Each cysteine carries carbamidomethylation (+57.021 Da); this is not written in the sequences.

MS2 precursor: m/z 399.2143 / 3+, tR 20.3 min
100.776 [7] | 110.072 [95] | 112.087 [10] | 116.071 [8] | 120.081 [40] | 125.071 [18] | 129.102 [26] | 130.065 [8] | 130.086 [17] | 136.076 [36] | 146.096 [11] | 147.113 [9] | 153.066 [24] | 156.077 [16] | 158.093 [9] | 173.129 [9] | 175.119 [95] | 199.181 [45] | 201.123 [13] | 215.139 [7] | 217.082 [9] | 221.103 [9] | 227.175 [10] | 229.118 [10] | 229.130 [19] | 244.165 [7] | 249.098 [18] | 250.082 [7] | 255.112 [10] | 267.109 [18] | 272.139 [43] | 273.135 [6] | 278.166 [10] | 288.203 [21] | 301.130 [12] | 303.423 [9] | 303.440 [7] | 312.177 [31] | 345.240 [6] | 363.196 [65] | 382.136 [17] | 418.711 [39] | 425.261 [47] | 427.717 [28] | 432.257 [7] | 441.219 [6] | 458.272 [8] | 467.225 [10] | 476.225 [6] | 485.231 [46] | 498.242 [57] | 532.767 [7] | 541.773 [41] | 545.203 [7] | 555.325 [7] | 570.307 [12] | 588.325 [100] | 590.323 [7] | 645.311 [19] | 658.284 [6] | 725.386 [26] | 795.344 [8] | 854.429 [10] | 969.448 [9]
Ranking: {"ILDEHYHIR": "99%"}
Formula: C54H82N16O15
Intensity explained: 62%
Order not shown by the fragments: none
Explained peaks: immonium H = 110.072; immonium R-NH3 = 112.087; immonium Y = 136.076; y1-NH3 = 158.093; y1 = 175.119; a2 = 199.181; int LD-CO = 201.123; b2 = 227.175; int LD = 229.118; int EH-H2O = 249.098; int EH = 267.109; int HY-CO = 273.135; y2 = 288.203; int HY = 301.130; y5 2+ = 363.196; int DEH = 382.136; y6-H2O 2+ = 418.711; y3 = 425.261; y6 2+ = 427.717; y7-H2O 2+ = 476.225; y7 2+ = 485.231; y8-H2O 2+ = 532.767; y8 2+ = 541.773; int DEHY = 545.203; y4 = 588.325; y5 = 725.386; y6 = 854.429; y7 = 969.448

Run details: The protease used was trypsin. Measured on Q Exactive HF-X.